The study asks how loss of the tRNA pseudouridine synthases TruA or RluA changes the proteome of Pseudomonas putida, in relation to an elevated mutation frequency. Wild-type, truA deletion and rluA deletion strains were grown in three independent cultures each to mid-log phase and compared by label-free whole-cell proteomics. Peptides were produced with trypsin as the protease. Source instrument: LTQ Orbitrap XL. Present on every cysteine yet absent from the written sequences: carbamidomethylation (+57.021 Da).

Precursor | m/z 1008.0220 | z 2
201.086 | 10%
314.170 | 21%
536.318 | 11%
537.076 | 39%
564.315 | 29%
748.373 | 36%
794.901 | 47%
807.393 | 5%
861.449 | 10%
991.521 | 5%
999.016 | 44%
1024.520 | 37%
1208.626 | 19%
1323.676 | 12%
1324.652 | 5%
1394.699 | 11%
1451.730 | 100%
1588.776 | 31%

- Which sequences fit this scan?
  EAILHGADAIYIGGPSFGAR
Chance of being right: 99%

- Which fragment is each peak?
  748.373 [y(8)], 861.449 [y(9)], 1024.520 [y(10)], 1208.626 [y(12)], 1323.676 [y(13)], 1394.699 [y(14)], 1451.730 [y(15)], 1588.776 [y(16)], 794.901 [y(16)++], 201.086 [b(2)], 314.170 [b(3)], 564.315 [b(5)], 807.393 [b(8)], 991.521 [b(10)], 536.318 [a(5)], 999.016 [precursor-H2O++]